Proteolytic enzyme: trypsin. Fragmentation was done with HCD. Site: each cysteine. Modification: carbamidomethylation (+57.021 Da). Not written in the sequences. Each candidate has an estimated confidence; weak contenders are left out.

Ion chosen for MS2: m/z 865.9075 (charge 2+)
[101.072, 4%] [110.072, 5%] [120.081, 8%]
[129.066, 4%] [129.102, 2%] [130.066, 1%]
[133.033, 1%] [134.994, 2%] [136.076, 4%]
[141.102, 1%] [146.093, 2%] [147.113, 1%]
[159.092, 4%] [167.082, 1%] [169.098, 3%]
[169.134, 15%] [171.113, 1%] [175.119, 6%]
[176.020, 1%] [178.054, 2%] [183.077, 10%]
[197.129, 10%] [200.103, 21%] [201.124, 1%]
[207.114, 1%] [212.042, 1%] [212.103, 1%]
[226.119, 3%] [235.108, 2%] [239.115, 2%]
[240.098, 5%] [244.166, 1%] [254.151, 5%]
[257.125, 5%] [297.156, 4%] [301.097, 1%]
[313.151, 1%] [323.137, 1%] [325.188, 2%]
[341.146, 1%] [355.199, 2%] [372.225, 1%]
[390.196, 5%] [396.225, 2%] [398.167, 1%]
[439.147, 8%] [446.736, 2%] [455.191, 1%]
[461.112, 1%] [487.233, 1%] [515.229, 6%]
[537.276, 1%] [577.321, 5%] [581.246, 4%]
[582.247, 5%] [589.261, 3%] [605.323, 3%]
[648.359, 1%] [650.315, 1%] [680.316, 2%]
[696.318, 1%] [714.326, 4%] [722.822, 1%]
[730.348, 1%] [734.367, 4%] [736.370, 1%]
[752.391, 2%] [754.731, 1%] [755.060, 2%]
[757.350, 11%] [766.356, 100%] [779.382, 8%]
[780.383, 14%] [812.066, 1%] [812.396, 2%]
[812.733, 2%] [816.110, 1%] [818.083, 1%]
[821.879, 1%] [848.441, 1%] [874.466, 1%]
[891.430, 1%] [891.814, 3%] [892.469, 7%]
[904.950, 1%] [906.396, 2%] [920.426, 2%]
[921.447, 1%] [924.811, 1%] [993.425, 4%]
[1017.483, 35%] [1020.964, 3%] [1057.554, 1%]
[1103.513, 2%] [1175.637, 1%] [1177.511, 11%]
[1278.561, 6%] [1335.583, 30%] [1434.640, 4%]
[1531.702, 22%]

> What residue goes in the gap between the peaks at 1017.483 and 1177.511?
That is a gap of 160.028, so it matches cysteine (C) with carbamidomethylation (residue mass 160.031).

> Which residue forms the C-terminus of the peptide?
It is arginine (R).

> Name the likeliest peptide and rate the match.
* AQPVGTCPGEEWMIR (99%)

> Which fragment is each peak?
Q immonium 101.07
W immonium 159.09
PV-CO internal 169.13
y1 175.12
b2-NH3 183.08
PV internal 197.13
b2 200.10
QP internal 226.12
PVG internal 254.15
b3 297.16
QPV internal 325.19
PVGT internal 355.20
b4 396.23
PVGTC internal 515.23
y9^2 589.26
y4 605.32
b7-H2O 696.32
b7 714.33
y5 734.37
y13-H2O^2 757.35
y13^2 766.36
y14-NH3^2 821.88
y7 920.43
y8 1017.48
y9 1177.51
y10 1278.56
y11 1335.58
y12 1434.64
y13 1531.70